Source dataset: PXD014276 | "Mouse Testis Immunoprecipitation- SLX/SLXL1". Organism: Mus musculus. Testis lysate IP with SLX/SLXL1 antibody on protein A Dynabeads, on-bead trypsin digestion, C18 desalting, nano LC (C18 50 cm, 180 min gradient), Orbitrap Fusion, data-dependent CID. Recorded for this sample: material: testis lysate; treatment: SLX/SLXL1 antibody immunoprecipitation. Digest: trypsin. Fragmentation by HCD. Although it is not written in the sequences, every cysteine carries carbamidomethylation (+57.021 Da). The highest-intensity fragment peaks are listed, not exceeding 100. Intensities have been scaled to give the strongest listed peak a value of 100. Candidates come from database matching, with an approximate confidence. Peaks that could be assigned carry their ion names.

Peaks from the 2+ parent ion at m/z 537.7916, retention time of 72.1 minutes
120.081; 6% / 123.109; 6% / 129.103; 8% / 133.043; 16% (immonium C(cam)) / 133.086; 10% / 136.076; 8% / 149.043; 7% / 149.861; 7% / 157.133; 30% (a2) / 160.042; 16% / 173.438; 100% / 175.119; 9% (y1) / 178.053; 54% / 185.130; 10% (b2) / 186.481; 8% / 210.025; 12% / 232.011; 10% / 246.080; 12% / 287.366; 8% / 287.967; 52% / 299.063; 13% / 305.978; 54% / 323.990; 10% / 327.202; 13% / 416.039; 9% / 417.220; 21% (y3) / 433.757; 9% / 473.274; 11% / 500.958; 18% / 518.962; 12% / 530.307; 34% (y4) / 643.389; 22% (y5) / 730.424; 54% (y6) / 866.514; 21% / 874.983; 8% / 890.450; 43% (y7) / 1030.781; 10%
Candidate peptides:
1. ALCSILNQR: 99%
Formula: C44H79N15O14S
Calculated mass: 1073.5652 Da
Explained intensity: 32%
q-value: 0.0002
Protein: Centrosomal protein of 85 kDa-like (Cep85l, A0A1W2P884)
Residues: 729-737
Measured neutral mass: 1073.569 Da